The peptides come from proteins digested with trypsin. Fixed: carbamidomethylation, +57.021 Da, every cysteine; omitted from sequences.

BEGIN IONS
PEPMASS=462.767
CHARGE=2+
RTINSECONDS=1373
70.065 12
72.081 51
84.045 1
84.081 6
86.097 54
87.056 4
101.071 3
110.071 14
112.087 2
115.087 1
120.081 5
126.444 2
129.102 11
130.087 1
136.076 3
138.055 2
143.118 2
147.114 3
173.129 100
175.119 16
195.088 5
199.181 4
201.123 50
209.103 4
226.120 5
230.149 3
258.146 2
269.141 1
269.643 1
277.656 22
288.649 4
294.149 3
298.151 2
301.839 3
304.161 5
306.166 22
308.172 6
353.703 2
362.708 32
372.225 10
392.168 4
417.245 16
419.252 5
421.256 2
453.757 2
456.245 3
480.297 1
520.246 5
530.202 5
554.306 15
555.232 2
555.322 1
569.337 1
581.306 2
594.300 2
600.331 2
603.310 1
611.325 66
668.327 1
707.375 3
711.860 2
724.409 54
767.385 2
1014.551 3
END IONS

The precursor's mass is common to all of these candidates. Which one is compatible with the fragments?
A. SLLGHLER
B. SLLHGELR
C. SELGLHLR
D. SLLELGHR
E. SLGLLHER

Answer: A

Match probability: 0.99
Annotation: 173.129 is a2, 611.325 is y5, 86.097 is immonium L/I, 724.409 is y6, 201.123 is b2, 362.708 is y6^2, 277.656 is y4^2, 306.166 is y5^2, 417.245 is y3, 175.119 is y1, 554.306 is y4, 110.071 is immonium H, 308.172 is int(LGH), 304.161 is y2, 195.088 is int(GH), 419.252 is y7^2, 453.757 is parent-H2O^2, 594.300 is y5-NH3, 353.703 is y6-H2O^2, 112.087 is immonium R-NH3, 421.256 is int(LLGH), 84.045 is immonium E-H2O, 269.141 is y4-NH3^2